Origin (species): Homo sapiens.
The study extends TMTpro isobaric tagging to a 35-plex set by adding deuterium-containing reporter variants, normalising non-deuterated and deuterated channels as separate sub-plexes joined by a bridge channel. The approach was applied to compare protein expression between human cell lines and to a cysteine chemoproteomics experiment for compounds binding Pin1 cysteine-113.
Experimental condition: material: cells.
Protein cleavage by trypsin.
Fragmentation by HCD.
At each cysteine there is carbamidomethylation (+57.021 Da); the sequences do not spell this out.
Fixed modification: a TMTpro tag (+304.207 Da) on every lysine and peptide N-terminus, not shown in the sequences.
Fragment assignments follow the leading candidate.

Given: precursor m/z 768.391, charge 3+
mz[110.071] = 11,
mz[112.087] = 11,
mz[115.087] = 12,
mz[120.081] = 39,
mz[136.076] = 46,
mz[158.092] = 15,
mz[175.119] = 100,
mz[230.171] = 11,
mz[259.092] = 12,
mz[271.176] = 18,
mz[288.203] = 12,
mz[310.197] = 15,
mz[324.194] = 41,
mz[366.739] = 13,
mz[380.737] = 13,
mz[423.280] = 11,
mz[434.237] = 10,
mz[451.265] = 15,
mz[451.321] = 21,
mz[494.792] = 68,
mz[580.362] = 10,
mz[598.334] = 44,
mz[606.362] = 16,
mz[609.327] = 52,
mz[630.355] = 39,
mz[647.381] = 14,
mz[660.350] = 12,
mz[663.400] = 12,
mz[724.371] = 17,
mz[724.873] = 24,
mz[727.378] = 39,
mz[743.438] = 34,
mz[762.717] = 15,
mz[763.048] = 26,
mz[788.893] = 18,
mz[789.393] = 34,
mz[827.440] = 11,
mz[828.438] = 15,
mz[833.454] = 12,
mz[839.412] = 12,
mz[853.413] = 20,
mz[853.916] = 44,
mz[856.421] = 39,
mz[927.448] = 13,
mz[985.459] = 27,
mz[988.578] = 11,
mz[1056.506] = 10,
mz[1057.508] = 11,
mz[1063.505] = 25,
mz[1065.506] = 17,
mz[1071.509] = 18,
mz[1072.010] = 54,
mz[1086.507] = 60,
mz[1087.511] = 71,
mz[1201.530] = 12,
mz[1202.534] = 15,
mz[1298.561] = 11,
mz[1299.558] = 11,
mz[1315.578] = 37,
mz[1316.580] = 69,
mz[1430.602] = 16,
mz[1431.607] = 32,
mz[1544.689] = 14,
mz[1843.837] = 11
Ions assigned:
m/z 175.12: y_1 +R
m/z 288.20: y_2 +L
m/z 451.27: y_3 +Y
m/z 598.33: y_4 +F
m/z 727.38: y_5 +E
m/z 856.42: y_6 +E
m/z 985.46: y_7 +E
m/z 1086.51: y_8 +T
m/z 1201.53: y_9 +D
m/z 1315.58: y_10 +N
m/z 1430.60: y_11 +D
m/z 647.38: b_3 +RGE
m/z 324.19: b_3^2
m/z 380.74: b_4^2 +I
m/z 988.58: b_6 +ID
m/z 494.79: b_6^2
m/z 609.33: b_8^2 +ND
m/z 724.37: b_10^2 +TE
m/z 788.89: b_11^2 +E
m/z 853.41: b_12^2 +E
m/z 158.09: y_1-NH3
m/z 271.18: y_2-NH3
m/z 434.24: y_3-NH3
m/z 1298.56: y_10-NH3
m/z 630.36: b_3-NH3
m/z 743.44: b_4-NH3
m/z 1056.51: b_15-NH3^2
m/z 762.72: precursor-NH3^3
m/z 259.09: internal EE
m/z 112.09: immonium R-NH3
m/z 120.08: immonium F
m/z 136.08: immonium Y
m/z 724.87: b_10^2 iso1
m/z 763.05: precursor-NH3^3 iso1
m/z 789.39: b_11^2 iso1
m/z 1087.51: y_8 iso1
m/z 1202.53: y_9 iso1
m/z 1299.56: y_10-NH3 iso1
Proposed sequence: RGEIIDNDTEEEFYLR
Posterior probability: 0.99
Calculated mass: 2302.1402 Da
Intensity explained: 69%
Backbone bonds with an ion: 13 of 15
Protein: Beta-catenin-like protein 1 (CTNNBL1, Q8WYA6)
Taxon: Homo sapiens
Neutral mass: 2302.151 Da